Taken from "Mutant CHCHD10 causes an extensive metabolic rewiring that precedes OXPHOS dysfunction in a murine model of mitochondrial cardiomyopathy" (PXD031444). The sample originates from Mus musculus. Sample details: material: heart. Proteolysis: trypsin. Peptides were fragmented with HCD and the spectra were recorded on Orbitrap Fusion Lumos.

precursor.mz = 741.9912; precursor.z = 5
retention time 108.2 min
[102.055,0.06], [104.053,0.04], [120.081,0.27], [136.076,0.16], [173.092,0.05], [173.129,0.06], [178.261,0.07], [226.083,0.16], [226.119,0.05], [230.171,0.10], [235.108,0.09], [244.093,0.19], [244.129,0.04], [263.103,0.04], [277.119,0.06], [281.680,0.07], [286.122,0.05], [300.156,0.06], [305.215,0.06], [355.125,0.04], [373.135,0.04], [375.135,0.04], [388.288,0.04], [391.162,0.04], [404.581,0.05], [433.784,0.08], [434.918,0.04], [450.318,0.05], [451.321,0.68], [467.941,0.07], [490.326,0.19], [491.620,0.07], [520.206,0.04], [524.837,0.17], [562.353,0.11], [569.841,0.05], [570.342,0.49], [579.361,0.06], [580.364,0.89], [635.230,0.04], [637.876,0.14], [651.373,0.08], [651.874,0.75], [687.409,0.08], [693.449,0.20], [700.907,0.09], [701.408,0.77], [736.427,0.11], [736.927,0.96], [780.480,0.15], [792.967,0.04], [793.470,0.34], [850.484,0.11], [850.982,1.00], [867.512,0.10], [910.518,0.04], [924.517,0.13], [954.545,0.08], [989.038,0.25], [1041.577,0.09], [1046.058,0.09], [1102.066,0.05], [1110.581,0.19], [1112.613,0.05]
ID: [+304.2071]-EK[+304.2071]LC[+57.0215]YVALDFENEMATAASSSSLEK[+304.2071]
Match probability: 0.99
Calculated mass: 3704.9099 Da; Precursor error: +2.6 ppm; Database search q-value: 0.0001; Order not fixed by the main ion series: E1-K2, M14-A17
Explained peaks: b9++ = 850.982, b7++ = 736.927, y2+ = 580.364, b6++ = 701.408, b5++ = 651.874, y1+ = 451.321, b4++ = 570.342, b8++ = 793.470, immonium F = 120.081, b11++ = 989.038, y3+ = 693.449, b13++ = 1110.581, int. EN = 244.093, b3++ = 490.326, immonium Y = 136.076, int. EN-H2O = 226.083, y4+ = 780.480, b10++ = 924.517, y2-H2O+ = 562.353, y5-NH3+ = 850.484, y5+ = 867.512, y7+ = 1041.577, int. DF-CO = 235.108, b12++ = 1046.058, b2++ = 433.784, y6+ = 954.545, y2-H2O++ = 281.680, int. ALD = 300.156, immonium E = 102.055, whole tag = 305.215, int. FE = 277.119, int. ATA-H2O = 226.119, int. AT = 173.092, y8+ = 1112.613, b13-NH3++ = 1102.066, int. FENE = 520.206, int. DF = 263.103, int. ENE = 373.135, immonium M = 104.053, int. ENE-H2O = 355.125, int. FEN = 391.162, int. ATA = 244.129, int. NEM = 375.135